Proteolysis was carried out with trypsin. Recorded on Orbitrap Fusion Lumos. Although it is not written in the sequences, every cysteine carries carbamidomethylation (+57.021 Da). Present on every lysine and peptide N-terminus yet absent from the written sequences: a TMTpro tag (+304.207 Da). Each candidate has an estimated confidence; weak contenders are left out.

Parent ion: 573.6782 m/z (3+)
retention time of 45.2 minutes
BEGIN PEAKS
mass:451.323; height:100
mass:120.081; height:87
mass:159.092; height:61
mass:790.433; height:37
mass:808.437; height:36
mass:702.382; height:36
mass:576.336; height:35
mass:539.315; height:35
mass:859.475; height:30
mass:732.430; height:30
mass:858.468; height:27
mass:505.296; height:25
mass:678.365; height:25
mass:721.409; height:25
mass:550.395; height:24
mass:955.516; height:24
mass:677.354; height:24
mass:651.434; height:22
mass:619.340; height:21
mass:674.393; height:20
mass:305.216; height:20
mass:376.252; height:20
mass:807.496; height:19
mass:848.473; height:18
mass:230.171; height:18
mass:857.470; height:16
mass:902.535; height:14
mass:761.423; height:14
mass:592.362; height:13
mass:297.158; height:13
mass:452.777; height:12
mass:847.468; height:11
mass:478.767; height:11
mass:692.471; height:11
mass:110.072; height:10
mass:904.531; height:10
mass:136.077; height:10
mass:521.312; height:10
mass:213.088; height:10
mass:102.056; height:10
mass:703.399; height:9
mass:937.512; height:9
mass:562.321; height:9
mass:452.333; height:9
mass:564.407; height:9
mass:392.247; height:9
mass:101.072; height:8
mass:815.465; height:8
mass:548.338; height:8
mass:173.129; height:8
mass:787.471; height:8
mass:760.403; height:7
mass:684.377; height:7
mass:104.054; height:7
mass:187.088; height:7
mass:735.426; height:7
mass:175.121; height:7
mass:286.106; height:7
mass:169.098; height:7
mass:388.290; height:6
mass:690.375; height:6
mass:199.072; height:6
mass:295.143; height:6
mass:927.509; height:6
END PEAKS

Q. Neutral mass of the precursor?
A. Neutral mass: 1718.013 Da; formula: (m/z − 1.00728) × 3.

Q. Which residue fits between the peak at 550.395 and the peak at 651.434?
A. Here the gap is 101.039, a match for threonine (T) with its residue mass of 101.048.

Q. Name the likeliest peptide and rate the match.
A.
1. SISESFLTVK (very high)

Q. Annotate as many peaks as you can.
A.
102.056	immonium E
120.081	immonium F
305.216	cleaved tag
392.247	b1
451.323	y1
550.395	y2
592.362	b3
651.434	y3
703.399	b4-H2O
721.409	b4
790.433	b5-H2O
808.437	b5
927.509	a6
937.512	b6-H2O
955.516	b6

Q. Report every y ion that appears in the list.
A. y1, y2 and y3.

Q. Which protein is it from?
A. Protein phosphatase Slingshot homolog 2 (Ssh2, Q5SW75), residues 36 to 45.

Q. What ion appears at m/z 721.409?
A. You are looking at b4 at m/z 721.409, which corresponds to the first 4 residues (SISE), charge 1+.